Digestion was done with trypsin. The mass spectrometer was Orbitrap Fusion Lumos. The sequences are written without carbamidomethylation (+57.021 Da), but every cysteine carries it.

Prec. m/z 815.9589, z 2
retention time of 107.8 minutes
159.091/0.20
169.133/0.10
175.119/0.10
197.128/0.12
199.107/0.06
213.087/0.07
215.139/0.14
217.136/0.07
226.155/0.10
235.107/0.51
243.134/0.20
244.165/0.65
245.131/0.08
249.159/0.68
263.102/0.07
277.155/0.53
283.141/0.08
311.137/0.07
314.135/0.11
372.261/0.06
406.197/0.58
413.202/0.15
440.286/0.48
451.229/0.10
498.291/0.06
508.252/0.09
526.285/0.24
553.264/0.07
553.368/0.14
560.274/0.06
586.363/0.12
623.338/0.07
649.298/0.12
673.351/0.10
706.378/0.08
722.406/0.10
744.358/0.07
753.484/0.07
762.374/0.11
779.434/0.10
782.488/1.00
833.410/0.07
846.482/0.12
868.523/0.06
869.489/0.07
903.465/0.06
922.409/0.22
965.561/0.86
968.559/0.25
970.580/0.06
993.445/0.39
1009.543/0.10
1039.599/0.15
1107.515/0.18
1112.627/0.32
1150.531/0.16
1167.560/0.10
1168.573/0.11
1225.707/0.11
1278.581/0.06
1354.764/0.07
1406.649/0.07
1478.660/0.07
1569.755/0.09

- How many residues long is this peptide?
  Residue count: 14.

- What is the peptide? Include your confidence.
  YLEIFPDTVLPVPK - firm

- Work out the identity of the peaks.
  y2-H2O 226.155; y2 244.165; a2 249.159; b2 277.155; internal PDT 314.135; b3 406.197; internal PDTV 413.202; y4 440.286; internal PDTVL 526.285; y5 553.368; internal PDTVLP 623.338; y7 753.484; y8 868.523; y9 965.561; y10 1112.627; y11 1225.707; y12 1354.764